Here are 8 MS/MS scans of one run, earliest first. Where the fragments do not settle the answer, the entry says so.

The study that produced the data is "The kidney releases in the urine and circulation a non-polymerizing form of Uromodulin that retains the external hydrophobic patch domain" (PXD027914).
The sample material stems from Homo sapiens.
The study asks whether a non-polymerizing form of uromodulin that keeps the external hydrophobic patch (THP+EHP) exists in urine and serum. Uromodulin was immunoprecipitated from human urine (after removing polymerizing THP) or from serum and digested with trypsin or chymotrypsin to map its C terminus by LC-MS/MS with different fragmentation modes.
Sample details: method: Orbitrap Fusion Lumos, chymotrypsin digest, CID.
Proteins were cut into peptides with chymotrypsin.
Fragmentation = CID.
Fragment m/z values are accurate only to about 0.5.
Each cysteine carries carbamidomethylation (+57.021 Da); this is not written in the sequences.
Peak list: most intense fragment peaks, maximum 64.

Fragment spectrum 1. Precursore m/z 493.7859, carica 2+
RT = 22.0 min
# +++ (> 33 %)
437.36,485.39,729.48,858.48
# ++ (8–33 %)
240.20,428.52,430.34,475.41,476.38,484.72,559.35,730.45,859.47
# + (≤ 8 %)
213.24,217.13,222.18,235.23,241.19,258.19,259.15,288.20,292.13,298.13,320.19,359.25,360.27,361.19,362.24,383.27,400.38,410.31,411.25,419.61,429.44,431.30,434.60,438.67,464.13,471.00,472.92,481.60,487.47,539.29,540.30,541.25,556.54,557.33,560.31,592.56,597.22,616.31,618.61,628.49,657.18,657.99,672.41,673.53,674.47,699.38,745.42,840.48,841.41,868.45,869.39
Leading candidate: KEGLEAARL
Chance of being right: 99%
Not ruled out: none
Intensity explained: 53%; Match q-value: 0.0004; Protein match: Betaine--homocysteine S-methyltransferase 1 (BHMT, Q93088); Residues the ladder does not order: R8-L9
Ion assignments: 240.20 is b2-H2O; 258.19 is b2; 288.20 is y2; 359.25 is y3; 360.27 is y3 isotope; 410.31 is b4-H2O; 411.25 is b4-NH3; 430.34 is y4; 431.30 is y4 isotope; 484.72 is parent-H2O++; 540.30 is b5-NH3; 541.25 is y5-H2O; 557.33 is b5; 559.35 is y5; 560.31 is y5 isotope; 628.49 is b6; 672.41 is y6; 673.53 is y6 isotope; 699.38 is b7; 729.48 is y7; 730.45 is y7 isotope; 840.48 is y8-H2O; 858.48 is y8; 859.47 is y8 isotope

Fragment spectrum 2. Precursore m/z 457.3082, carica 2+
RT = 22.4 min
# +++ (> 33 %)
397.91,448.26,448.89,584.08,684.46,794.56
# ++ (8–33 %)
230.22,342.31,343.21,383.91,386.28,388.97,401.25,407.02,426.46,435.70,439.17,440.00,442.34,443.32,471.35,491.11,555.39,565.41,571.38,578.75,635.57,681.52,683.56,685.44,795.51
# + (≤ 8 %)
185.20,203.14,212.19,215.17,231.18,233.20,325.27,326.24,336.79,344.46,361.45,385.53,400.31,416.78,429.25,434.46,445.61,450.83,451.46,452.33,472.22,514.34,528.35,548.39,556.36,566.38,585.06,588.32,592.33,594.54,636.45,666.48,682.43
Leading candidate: TKLKPILT
Chance of being right: 99%
Not ruled out: none
Intensity explained: 51%; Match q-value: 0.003; Protein match: Neprilysin (MME, P08473); Residues the ladder does not order: P5-I6
Ion assignments: 212.19 is b2-H2O; 215.17 is y2-H2O; 230.22 is b2; 233.20 is y2; 325.27 is b3-H2O; 343.21 is b3; 397.91 is b7++ or y7-H2O++; 407.02 is y7++; 443.32 is y4; 448.26 is parent-H2O++; 471.35 is b4; 571.38 is y5; 666.48 is y6-H2O; 681.52 is b6; 682.43 is b6 isotope; 684.46 is y6; 685.44 is y6 isotope; 794.56 is b7

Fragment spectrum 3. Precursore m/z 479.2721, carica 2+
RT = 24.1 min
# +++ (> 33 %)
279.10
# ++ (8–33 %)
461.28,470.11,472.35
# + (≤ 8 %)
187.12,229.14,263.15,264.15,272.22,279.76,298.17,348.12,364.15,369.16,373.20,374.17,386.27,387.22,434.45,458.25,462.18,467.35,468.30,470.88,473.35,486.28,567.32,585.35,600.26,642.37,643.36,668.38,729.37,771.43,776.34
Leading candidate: VSEGIVTPR
Chance of being right: 99%
Not ruled out: none
Intensity explained: 19%; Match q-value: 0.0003; Protein match: Low-density lipoprotein receptor-related protein 2 (LRP2, P98164); Residues the ladder does not order: V1-S2, G4-I5, V6-T7, P8-R9
Ion assignments: 272.22 is y2; 458.25 is a5; 468.30 is b5-H2O; 470.11 is parent-H2O++; 472.35 is y4; 473.35 is y4 isotope; 642.37 is y6; 643.36 is y6 isotope; 771.43 is y7

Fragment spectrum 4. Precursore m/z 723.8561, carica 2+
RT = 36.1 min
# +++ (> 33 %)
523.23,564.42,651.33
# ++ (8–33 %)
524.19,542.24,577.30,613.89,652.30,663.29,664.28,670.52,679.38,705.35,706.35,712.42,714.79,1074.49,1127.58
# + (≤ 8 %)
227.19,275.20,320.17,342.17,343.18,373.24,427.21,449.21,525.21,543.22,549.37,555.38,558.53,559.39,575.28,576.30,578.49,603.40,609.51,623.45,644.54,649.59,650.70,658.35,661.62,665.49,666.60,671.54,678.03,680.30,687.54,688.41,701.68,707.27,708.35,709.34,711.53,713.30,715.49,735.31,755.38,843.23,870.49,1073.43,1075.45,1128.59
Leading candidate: GYVPCGTPNKPSVA
Chance of being right: 90%
Not ruled out: none
Intensity explained: 40%; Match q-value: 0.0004; Protein match: Kallikrein-1 (KLK1, P06870); Residues the ladder does not order: G1-Y2, P4-C5, G6-T7, P8-K10, P11-V13
Ion assignments: 320.17 is b3; 373.24 is y4; 549.37 is a5; 564.42 is y11++; 577.30 is b5; 578.49 is b5 isotope; 613.89 is y12++; 670.52 is b13-H2O++; 679.38 is b13++; 712.42 is y7; 713.30 is y7 isotope; 714.79 is parent-H2O++; 735.31 is b7; 870.49 is y9; 1074.49 is b10; 1075.45 is b10 isotope; 1127.58 is y11; 1128.59 is y11 isotope

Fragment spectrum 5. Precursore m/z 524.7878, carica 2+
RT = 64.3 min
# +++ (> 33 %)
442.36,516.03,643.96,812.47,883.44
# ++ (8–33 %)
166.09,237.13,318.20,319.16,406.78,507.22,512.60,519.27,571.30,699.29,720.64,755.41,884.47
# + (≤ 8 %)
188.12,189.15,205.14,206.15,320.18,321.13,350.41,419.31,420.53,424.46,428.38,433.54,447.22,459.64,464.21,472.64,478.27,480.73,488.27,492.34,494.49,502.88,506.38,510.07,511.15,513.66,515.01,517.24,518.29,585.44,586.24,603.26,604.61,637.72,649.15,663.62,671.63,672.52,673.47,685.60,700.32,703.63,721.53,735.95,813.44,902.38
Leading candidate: KAELEQIAF
Chance of being right: 99%
Not ruled out: none
Intensity explained: 54%; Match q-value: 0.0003; Protein match: Collagen alpha-3(VI) chain (COL6A3, P12111); Residues the ladder does not order: K1-E5
Ion assignments: 166.09 is y1; 237.13 is y2; 406.78 is b7++; 442.36 is b4 or b8++; 478.27 is y4; 516.03 is parent-H2O++; 571.30 is b5; 699.29 is b6; 700.32 is b6 isotope; 812.47 is b7; 813.44 is b7 isotope; 883.44 is b8; 884.47 is b8 isotope; 902.38 is y8-H2O

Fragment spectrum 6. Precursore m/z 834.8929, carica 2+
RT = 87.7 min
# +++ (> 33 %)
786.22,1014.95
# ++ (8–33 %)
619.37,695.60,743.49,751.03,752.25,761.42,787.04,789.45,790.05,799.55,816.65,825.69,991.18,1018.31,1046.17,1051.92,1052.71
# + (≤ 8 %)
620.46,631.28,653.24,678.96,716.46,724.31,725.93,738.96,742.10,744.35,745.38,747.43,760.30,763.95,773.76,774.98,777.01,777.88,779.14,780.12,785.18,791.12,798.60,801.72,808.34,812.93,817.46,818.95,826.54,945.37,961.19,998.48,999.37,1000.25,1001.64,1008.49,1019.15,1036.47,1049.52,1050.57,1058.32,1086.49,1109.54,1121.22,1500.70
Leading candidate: no peptide assigned

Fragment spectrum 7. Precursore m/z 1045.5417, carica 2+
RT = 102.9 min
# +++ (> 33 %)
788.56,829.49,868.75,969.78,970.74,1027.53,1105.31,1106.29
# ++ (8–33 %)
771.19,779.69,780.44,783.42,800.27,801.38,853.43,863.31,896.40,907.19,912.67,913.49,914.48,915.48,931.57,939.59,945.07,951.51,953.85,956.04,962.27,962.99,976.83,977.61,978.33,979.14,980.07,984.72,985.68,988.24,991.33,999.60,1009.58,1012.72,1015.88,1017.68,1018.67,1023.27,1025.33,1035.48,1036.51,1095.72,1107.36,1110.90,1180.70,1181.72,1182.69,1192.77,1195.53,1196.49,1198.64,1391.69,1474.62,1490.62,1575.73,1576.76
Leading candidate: not identified

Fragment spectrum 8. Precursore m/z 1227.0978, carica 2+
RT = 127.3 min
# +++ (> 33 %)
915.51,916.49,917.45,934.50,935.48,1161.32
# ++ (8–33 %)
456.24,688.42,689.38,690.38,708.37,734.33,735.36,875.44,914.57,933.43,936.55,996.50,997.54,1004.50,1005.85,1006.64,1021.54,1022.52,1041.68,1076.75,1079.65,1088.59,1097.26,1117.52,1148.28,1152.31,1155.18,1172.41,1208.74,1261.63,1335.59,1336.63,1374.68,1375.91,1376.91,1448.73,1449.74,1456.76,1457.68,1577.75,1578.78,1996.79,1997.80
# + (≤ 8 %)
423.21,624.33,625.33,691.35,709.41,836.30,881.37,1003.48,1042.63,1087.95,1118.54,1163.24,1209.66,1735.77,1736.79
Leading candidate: SGPEAPWRDPELLEGTCTPVQL as its M+1 isotope
Chance of being right: 99%
Not ruled out: none
Intensity explained: 35%; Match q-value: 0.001; Protein match: Multiple inositol polyphosphate phosphatase 1 (MINPP1, Q9UNW1); Residues the ladder does not order: S1-E4, A5-R8, P10-L12, G15-T16, C17-T18, P19-Q21
Ion assignments: 456.24 is y4; 875.44 is y8; 881.37 is b8; 996.50 is b9; 997.54 is b9 isotope; 1004.50 is y9; 1041.68 is y18++; 1097.26 is b20++ or y19-H2O++; 1117.52 is y10; 1118.54 is y10 isotope; 1161.32 is b21++; 1335.59 is b12; 1336.63 is b12 isotope; 1448.73 is b13; 1449.74 is b13 isotope; 1456.76 is y13; 1457.68 is y13 isotope; 1577.75 is b14; 1578.78 is b14 isotope; 1735.77 is b16; 1736.79 is b16 isotope; 1996.79 is b18; 1997.80 is b18 isotope